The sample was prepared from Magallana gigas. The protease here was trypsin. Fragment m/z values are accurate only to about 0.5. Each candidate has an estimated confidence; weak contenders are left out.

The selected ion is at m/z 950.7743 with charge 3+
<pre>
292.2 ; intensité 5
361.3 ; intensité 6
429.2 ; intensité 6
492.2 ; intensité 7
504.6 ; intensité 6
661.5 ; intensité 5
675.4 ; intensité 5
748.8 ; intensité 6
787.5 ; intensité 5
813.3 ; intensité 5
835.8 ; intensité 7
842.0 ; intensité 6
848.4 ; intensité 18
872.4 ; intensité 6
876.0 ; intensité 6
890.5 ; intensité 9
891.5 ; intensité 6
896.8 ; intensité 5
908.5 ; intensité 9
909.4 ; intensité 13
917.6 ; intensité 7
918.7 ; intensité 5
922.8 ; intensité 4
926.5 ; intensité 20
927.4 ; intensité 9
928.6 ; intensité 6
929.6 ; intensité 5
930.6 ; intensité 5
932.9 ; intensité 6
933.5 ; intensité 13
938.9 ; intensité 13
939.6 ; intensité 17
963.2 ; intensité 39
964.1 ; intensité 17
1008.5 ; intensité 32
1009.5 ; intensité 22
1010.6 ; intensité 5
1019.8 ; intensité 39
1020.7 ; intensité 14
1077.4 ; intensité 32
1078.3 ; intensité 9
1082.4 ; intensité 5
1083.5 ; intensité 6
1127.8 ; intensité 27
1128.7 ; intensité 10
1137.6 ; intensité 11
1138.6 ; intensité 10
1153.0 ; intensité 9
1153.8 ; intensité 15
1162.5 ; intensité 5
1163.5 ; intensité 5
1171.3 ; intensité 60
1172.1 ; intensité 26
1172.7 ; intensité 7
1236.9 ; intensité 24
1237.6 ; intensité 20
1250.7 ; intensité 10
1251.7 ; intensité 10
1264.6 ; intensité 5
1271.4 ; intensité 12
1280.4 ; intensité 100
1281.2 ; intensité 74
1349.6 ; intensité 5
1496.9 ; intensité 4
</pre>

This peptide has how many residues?
It has 24 residues.

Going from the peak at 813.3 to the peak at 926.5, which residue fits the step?
Measured gap 113.2 versus residue mass 113.1: a match to leucine or isoleucine (L/I).

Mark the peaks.
b2 (292.2) | b3-H2O (361.3) | b4-H2O (492.2) | y5 (661.5) | y11²⁺ (675.4) | y12²⁺ (748.8) | b7 (813.3) | b8-H2O (908.5) | b8-NH3 (909.4) | b8 (926.5) | b8 isotope (927.4) | y16²⁺ (963.2) | y8 (1008.5) | y8 isotope (1009.5) | y17²⁺ (1019.8) | y18²⁺ (1077.4) | y19²⁺ (1127.8) | y9 (1137.6) | y20²⁺ (1171.3) | y21²⁺ (1236.9) | y10 (1250.7) | y22²⁺ (1280.4) | y11 (1349.6) | y12 (1496.9)

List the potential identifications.
YQSMSTDIPDTDFVLEPHIEEIDR
Probability: 99%

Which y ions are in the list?
y5, y8, y9, y10, y11, y12, y16, y17, y18, y19, y20, y21 and y22.

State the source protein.
3-hydroxyisobutyryl-CoA hydrolase, mitochondrial (CGI_10005358, K1Q5T4), residues 279 to 302 (shared; other genes: 6).

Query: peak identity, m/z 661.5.
The m/z 661.5 peak is y5, meaning the last 5 residues (EEIDR), charge 1+.